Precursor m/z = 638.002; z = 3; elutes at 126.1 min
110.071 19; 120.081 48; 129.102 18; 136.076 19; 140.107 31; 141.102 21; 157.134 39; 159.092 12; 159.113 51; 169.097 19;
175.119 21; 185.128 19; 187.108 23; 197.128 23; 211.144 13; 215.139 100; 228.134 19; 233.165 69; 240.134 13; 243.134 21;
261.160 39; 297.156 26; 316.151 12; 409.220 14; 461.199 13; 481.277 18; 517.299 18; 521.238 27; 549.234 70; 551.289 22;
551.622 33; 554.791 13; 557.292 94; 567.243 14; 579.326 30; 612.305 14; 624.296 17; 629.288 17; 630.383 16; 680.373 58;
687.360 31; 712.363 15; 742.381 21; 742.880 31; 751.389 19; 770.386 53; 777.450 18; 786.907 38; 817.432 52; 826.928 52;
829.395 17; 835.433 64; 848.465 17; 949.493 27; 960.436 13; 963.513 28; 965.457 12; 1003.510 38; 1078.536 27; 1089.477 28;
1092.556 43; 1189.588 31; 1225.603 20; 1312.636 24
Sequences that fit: {"ELPAQK(prop)WWHTGALYR": 0.90}
Modified residues: propionylation on K6; Calculated mass: 1910.9792 Da; Explained intensity: 44%; Protein match: Amino acid transporter heavy chain SLC3A2 (SLC3A2, P08195); Position in protein: 212-226; Taxon: Homo sapiens
What each peak is:
m/z 110.07: imm H
m/z 136.08: imm Y
m/z 159.09: imm W
m/z 175.12: y1
m/z 215.14: a2
m/z 243.13: b2
m/z 297.16: internal-PAQ
m/z 409.22: y7^2
m/z 481.28: internal-PAQK(prop)
m/z 557.29: y13^3
m/z 579.33: y5
m/z 680.37: y6
m/z 687.36: y10^2
m/z 742.38: y11-H2O^2
m/z 742.88: y11-NH3^2
m/z 751.39: y11^2
m/z 786.91: y12^2
m/z 817.43: y7
m/z 826.93: y13-NH3^2
m/z 835.43: y13^2
m/z 1003.51: y8
m/z 1078.54: b8-NH3
m/z 1189.59: y9

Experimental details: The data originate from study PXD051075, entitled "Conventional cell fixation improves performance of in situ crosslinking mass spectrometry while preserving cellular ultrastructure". The study's record names Escherichia coli and Homo sapiens. The sample: strain: A549; material: cells; treatment: no fixation; dose: 1 mM labeling reagent; time: 30 min labeling; medium: Ham's F-12K with 10% FBS. The peptides come from proteins digested with trypsin. Instrument used: Orbitrap Eclipse. Fragmentation used: HCD.